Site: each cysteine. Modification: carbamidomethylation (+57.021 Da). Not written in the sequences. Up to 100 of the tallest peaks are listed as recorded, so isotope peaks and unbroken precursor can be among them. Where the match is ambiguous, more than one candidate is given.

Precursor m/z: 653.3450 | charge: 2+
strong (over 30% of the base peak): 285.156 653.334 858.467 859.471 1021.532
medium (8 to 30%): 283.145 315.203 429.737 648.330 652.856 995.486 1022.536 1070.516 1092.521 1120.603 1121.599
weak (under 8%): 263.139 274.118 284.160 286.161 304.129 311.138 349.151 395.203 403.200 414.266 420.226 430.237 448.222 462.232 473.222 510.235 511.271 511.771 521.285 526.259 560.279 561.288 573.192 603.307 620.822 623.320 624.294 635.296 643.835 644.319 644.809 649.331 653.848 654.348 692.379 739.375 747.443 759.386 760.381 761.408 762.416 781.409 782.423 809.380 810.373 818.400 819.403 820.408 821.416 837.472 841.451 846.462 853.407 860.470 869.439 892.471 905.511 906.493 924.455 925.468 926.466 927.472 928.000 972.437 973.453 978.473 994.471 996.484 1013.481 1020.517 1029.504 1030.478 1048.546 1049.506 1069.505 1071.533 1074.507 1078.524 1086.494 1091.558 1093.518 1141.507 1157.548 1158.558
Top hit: GQVYPLSVSAER 0.99
Molecular formula: C57H92N16O19
Error: +2.3 ppm
Share of listed intensity explained: 49%
Cleavages seen: 6 of 11
Stretches of unproven order: G1-Q2, S7-V8, S9-R12
Interpreted peaks: 462.23 is y4, 648.33 is y6, 761.41 is y7, 858.47 is y8, 429.74 is y8++, 1021.53 is y9, 511.27 is y9++, 1120.60 is y10, 285.16 is b3, 448.22 is b4, 841.45 is y8-NH3, 420.23 is a4, 263.14 is int(VY), 286.16 is b3 M+1, 430.24 is y8++ M+1, 511.77 is y9++ M+1, 649.33 is y6 M+1, 762.42 is y7 M+1, 859.47 is y8 M+1, 860.47 is y8 M+2, 1022.54 is y9 M+1, 1121.60 is y10 M+1

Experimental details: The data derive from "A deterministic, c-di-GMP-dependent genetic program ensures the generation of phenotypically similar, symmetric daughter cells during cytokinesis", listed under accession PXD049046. Sample organism: Myxococcus xanthus. Experimental condition: material: cells; treatment: biotin 100 µM and cephalexin 35 µg/ml; time: 4 h; medium: 1% CTT liquid medium; extract: streptavidin enrichment of biotinylated proteins, on-bead tryptic digest. The sample was digested using trypsin. Tandem mass spectra were obtained on Orbitrap Exploris 480 by means of HCD fragmentation.